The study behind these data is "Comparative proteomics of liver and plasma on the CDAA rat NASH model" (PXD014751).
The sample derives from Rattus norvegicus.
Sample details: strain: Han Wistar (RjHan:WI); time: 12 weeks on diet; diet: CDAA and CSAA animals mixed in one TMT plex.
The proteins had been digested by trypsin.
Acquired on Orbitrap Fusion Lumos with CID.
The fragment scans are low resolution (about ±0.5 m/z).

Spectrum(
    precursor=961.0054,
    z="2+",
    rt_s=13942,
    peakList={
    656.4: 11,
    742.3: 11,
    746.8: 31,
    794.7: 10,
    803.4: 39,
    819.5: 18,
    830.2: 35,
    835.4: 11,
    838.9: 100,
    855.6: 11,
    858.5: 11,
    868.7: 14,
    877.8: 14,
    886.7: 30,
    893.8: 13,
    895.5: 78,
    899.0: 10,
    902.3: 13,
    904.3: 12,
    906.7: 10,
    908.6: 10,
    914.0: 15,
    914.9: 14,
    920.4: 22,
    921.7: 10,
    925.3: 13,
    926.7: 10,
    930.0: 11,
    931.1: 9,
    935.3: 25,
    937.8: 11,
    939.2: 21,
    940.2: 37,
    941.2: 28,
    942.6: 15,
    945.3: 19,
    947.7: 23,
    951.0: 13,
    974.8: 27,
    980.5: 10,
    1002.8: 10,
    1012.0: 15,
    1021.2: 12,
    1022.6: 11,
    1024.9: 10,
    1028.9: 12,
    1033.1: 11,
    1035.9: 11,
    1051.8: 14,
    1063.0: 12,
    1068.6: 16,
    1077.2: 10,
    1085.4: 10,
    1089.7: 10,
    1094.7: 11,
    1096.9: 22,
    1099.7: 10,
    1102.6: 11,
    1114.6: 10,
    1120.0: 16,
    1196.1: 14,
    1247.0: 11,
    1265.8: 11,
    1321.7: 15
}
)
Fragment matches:
656.4	b(4)
819.5	b(5)
886.7	y(9)
920.4	b(6)
1102.6	y(11)
1265.8	y(12)
1321.7	b(10)
Best hit: (tmt)-DTPLYTDNTANGIALL
How sure: 75%
Could also be: none found